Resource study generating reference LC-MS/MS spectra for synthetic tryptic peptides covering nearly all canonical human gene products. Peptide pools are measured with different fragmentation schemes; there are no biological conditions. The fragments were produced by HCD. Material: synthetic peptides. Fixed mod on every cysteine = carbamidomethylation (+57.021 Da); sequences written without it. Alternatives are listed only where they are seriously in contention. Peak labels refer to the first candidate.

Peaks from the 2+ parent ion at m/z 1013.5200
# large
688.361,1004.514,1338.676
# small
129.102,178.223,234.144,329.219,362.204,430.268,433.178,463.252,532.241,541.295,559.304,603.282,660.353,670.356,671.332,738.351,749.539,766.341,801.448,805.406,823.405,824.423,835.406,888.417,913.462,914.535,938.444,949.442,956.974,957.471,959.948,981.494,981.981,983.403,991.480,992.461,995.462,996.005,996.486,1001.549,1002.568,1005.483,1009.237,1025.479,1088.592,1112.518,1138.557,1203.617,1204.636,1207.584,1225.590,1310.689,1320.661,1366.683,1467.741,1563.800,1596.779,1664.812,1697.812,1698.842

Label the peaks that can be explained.
y2: 234.144
y3: 362.204
y4: 463.252
y6: 688.361
y7: 801.448
y8: 914.535
y9: 1001.549
y10: 1088.592
y11: 1203.617
y12: 1366.683
y13: 1467.741
y14: 1596.779
y15: 1697.812
y16^2+: 913.462
y17^2+: 956.974
b3: 329.219
b4: 430.268
b5: 559.304
b6: 660.353
b7: 823.405
b8: 938.444
b9: 1025.479
b10: 1112.518
b11: 1225.590
b12: 1338.676
b14: 1563.800
b15: 1664.812
y1-18: 129.102
y6-18: 670.356
y6-17: 671.332
b5-18: 541.295
b7-18: 805.406
b11-18: 1207.584
b12-18: 1320.661
b15-17^2+: 824.423
a12: 1310.689
prec-18^2+: 1004.514
y17^2+ isotope: 957.471

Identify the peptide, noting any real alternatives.
LSKTETYDSSLIPQTQSK
Assignment confidence: 0.99

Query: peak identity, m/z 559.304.
At m/z 559.304 the ion is b5, which denotes the first 5 residues (LSKTE), charge 1+.

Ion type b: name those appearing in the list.
b3, b4, b5, b6, b7, b8, b9, b10, b11, b12, b14 and b15.